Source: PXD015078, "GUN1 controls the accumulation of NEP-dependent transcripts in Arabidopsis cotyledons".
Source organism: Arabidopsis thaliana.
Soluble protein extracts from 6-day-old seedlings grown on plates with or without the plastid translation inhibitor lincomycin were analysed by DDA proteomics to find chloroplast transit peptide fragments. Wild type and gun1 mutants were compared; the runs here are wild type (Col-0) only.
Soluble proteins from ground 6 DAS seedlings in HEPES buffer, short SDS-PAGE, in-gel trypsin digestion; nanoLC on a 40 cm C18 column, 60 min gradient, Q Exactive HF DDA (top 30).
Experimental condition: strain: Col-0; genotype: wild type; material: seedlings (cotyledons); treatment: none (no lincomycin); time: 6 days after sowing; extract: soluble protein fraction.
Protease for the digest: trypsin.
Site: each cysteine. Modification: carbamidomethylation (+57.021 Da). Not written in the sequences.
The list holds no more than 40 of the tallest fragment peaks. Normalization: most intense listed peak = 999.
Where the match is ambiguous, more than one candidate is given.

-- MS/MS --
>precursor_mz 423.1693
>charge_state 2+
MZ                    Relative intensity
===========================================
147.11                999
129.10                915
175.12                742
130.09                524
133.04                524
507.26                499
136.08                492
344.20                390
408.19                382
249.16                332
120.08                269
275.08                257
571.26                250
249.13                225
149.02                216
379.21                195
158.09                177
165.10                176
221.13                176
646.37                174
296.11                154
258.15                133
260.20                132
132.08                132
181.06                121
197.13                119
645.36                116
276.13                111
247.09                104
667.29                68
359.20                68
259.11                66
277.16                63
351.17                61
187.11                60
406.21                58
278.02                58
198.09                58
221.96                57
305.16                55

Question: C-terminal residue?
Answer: K (lysine).

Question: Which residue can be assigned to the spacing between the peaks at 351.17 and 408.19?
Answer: That is a gap of 57.02, so it matches glycine (G) (residue mass 57.02).

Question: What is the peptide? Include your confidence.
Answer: GGCYGGM[Oxidation]K
Posterior probability: 0.99

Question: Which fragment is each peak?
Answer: y1 (147.11), y1-H2O (129.10), y1-NH3 (130.09), immonium C(cam) (133.04), y5-CH4SO (507.26), immonium Y (136.08), y4-CH4SO (344.20), y4 (408.19), b3 (275.08), y5 (571.26), a3 (247.09), y6-CH4SO (667.29), y3 (351.17)

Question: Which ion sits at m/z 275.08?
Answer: That peak, m/z 275.08, is b3: the first 3 residues (GGC), charge 1+.